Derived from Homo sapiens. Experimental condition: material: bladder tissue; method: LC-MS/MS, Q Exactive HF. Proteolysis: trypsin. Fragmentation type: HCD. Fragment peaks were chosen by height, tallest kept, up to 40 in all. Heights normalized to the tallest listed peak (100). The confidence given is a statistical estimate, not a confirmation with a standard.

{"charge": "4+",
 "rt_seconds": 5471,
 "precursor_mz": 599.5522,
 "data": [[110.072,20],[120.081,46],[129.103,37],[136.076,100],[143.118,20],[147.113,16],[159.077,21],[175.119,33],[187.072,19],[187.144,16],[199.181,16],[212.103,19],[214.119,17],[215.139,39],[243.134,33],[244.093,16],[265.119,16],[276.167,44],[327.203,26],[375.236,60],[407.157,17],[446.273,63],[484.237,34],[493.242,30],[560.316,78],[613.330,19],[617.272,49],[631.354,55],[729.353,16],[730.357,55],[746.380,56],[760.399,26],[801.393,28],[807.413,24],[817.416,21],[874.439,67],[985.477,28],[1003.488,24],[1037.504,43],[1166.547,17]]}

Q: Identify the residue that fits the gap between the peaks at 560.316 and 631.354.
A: It works out to 71.038, which fits alanine (A) (residue mass 71.037).

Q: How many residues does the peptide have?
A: A total of 22 residues.

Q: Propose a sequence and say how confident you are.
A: KNQMDIATTLLEYGADANAVTR, 99%

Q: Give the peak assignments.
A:
- 136.076: Imm-Y
- 159.077: AD-CO internal
- 175.119: y1
- 187.072: AD internal
- 187.144: TL-CO internal
- 215.139: TL internal
- 243.134: LE internal
- 244.093: GAD internal
- 276.167: y2
- 375.236: y3
- 407.157: YGAD internal
- 446.273: y4
- 484.237: b4-H2O
- 493.242: b9-H2O²⁺
- 560.316: y5
- 617.272: b5
- 631.354: y6
- 729.353: y7-NH3
- 730.357: b6
- 746.380: y7
- 801.393: b7
- 817.416: y8
- 874.439: y9
- 985.477: b9-H2O
- 1003.488: b9
- 1037.504: y10
- 1166.547: y11

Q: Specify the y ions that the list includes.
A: y1, y2, y3, y4, y5, y6, y7, y8, y9, y10 and y11.

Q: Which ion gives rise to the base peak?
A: The annotation at m/z 136.076 is Imm-Y, which stands for the immonium ion of tyrosine.